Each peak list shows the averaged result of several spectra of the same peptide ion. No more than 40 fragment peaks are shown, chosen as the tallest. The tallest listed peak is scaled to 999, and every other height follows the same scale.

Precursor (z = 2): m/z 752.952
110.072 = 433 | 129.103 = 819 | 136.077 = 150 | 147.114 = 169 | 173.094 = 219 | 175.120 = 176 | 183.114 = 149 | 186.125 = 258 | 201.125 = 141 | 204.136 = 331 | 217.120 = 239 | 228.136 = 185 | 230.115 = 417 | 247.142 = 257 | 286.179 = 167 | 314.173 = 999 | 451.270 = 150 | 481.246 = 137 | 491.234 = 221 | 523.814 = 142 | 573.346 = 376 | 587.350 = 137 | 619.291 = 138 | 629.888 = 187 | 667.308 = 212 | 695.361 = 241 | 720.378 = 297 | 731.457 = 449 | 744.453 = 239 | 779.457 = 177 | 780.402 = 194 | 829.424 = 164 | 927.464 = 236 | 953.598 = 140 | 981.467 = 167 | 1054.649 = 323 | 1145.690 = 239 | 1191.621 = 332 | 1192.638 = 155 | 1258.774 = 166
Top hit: VTIHTARPGIVIGK[+43.0058]
P(correct): 99%
Other contenders: none
Intensity explained: 35%; Cleavages seen: 7 of 13; Protein match: Small ribosomal subunit protein uS3 (rpsC, P0A7V3); Organism: Escherichia coli
Fragment ions: y2 247.14 | y9 953.60 | y10 1054.65 | b2 201.13 | b4 451.27 | b7 779.46 | b10++ 523.81 | b11 1145.69 | b11++ 573.35 | b12 1258.77 | b12++ 629.89 | y1-NH3 173.09 | y2-NH3 230.12 | y11-H2O++ 587.35 | b2-H2O 183.11 | immonium H 110.07

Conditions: Source organism: Escherichia coli. Fragmentation was carried out by HCD.